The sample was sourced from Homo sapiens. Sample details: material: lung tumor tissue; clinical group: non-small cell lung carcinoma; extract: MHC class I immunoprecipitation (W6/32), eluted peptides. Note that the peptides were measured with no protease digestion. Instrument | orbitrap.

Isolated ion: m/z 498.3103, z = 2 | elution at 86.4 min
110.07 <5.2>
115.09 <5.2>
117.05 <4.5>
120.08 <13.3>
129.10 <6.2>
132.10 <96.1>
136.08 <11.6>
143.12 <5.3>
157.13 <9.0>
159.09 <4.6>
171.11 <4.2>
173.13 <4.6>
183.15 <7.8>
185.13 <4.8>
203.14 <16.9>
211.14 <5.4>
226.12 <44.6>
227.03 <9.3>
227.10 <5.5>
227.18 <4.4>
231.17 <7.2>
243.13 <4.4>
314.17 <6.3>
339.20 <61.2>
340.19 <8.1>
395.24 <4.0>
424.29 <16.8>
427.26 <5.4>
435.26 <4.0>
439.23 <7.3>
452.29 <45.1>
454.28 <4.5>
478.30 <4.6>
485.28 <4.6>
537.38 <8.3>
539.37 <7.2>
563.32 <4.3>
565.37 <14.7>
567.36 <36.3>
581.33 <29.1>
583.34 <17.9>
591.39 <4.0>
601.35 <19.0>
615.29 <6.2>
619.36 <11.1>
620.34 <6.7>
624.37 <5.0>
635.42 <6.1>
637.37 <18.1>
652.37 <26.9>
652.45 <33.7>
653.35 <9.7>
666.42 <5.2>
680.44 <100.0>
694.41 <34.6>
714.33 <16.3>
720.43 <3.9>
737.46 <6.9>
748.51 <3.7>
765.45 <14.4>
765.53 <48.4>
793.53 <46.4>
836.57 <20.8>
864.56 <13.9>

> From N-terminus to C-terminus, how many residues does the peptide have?
9 residues long.

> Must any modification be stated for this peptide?
No modifications to list.

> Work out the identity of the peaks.
ion	m/z
y1	132.10
a2	183.15
b2	211.14
y2	231.17
internal-LEA	314.17
b3	339.20
a4	424.29
internal-LLEA	427.26
b4-NH3	435.26
b4	452.29
a5	537.38
b5	565.37
internal-PQLLE	581.33
internal-PQLLEA	652.37
a6	666.42
b6	694.41
a7	737.46
b7	765.45

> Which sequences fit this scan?
IPQLLEAVL [99%]

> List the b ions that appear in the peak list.
b2, b3, b4, b5, b6 and b7.

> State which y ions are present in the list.
y1 and y2.